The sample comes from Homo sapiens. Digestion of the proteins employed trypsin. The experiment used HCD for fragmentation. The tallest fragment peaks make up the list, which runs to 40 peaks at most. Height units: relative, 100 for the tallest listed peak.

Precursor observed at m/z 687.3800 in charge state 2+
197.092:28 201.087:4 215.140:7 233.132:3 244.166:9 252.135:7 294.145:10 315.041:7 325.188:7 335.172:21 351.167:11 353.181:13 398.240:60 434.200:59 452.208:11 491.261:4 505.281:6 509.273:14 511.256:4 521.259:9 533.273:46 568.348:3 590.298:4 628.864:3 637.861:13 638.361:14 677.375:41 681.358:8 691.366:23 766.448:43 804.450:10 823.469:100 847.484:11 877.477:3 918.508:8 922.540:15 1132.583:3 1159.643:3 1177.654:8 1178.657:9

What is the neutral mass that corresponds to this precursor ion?
From (m/z − 1.00728) × 2 we get 1372.745 Da.

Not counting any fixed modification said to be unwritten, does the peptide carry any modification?
Yes, it is modified: acetylation on the N-terminus.

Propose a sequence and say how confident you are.
(+42.01)-GPPGTVGPTGLPGPK (probable, 90%)

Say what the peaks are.
244.166 is y2, 398.240 is y4, 568.348 is y6, 766.448 is y8, 823.469 is y9, 922.540 is y10, 1177.654 is y13, 637.861 is y14++, 197.092 is b2, 294.145 is b3, 351.167 is b4, 1159.643 is y13-H2O, 434.200 is b5-H2O, 533.273 is b6-H2O, 590.298 is b7-H2O, 252.135 is int(PPG), 325.188 is int(GLPG), 353.181 is int(PPGT), 509.273 is int(PPGTVG), 638.361 is y14++ iso1, 1178.657 is y13 iso1

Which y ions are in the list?
y2, y4, y6, y8, y9, y10, y13 and y14.